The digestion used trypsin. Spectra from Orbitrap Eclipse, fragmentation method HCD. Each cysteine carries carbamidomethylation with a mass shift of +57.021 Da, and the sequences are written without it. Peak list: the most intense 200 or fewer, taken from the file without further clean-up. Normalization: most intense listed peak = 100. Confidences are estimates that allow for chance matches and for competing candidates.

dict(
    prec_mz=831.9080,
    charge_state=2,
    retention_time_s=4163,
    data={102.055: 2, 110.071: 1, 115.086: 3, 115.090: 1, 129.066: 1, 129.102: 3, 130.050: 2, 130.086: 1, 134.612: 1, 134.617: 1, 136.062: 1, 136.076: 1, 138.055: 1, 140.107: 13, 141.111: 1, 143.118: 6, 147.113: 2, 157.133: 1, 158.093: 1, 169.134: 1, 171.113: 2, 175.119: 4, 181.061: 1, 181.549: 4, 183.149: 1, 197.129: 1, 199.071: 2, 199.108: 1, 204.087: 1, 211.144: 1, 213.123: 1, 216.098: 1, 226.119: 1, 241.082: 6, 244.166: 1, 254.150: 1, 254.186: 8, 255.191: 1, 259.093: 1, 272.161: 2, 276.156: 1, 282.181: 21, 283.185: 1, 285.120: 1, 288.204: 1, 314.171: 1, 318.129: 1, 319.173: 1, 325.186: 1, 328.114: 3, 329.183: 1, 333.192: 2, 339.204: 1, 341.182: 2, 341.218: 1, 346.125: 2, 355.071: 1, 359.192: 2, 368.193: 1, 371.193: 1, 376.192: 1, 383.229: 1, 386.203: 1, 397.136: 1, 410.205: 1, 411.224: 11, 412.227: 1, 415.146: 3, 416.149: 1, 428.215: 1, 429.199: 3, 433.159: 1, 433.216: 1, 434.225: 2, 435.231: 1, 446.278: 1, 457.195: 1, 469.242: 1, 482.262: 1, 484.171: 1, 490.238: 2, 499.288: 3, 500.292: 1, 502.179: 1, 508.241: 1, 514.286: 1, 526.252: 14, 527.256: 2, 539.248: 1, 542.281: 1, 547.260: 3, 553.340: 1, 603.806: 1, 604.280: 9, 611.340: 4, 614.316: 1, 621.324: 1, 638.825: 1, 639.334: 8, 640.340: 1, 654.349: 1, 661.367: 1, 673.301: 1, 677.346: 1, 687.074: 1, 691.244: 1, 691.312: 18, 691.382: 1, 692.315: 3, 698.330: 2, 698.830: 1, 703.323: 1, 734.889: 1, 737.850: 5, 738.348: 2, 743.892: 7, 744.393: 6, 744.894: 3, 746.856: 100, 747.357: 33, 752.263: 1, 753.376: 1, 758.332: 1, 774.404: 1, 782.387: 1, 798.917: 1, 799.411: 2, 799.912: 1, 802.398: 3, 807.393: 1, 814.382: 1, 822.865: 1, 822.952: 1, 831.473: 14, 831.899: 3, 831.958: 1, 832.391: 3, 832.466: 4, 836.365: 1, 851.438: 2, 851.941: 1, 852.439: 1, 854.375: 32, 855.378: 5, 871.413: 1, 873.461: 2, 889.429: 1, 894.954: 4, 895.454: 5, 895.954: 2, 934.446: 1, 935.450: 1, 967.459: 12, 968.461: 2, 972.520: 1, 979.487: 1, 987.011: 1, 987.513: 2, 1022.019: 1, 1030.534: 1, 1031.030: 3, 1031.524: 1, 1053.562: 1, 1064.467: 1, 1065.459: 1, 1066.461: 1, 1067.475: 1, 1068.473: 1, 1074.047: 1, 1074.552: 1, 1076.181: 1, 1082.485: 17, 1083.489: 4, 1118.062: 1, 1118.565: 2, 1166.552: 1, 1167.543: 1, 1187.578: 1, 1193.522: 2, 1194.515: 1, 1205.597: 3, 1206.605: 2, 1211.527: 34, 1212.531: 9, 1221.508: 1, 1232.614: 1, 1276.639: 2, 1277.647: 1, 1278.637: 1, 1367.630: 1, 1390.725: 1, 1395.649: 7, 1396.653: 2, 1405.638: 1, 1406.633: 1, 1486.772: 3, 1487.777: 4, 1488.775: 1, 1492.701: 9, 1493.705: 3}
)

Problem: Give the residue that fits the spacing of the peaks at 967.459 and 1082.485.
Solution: Measured gap 115.026 versus residue mass 115.027: a match to aspartate (D).

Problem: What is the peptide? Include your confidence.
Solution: AVPK(+56.03)EDIYSGGGGGGSR
Confidence in the match: strong
Alternatives: none

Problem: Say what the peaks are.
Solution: y15^2 = 746.856; y13 = 1211.527; y15^2+i = 747.357; y10 = 854.375; int PK(+56.03) = 282.181; y9 = 691.312; y12 = 1082.485; int PK(+56.03)ED = 526.252; y11 = 967.459; int PK(+56.03)E = 411.224; y15 = 1492.701; y8 = 604.280; y13+i = 1212.531; int PK(+56.03)-CO = 254.186; int PK(+56.03)EDI = 639.334; y14 = 1395.649; a2 = 143.118; y10+i = 855.378; y15-H2O^2 = 737.850; y12+i = 1083.489; y1 = 175.119; int K(+56.03)ED = 429.199; y9+i = 692.315; y7 = 547.260; y15+i = 1493.705; int PK(+56.03)EDIY = 802.398; y13-H2O = 1193.522; y14+i = 1396.653; y14^2 = 698.330; b2 = 171.113; y11+i = 968.461; immonium E = 102.055; y6 = 490.238; int PK(+56.03)ED+i = 527.256; y15-H2O^2+i = 738.348; int K(+56.03)E = 314.171; int PK(+56.03)EDI+i = 640.340; int K(+56.03)EDI = 542.281; y5 = 433.216; y14^2+i = 698.830; y12-NH3 = 1065.459; y13-H2O+i = 1194.515; y9-H2O = 673.301; int PK(+56.03)+i = 283.185; int PK(+56.03)E+i = 412.227; y3 = 319.173; y10-H2O = 836.365; int VP-CO = 169.134; immonium Y = 136.076; y12-H2O = 1064.467; y1-NH3 = 158.093; int PK(+56.03)-CO+i = 255.191; y12-NH3+i = 1066.461; y4 = 376.192; int VP = 197.129

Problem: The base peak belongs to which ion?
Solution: The ion y15^2 gives the peak at m/z 746.856; it corresponds to the last 15 residues (PKEDIYSGGGGGGSR), charge 2+.

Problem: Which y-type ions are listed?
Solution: y1, y3, y4, y5, y6, y7, y8, y9, y10, y11, y12, y13, y14 and y15.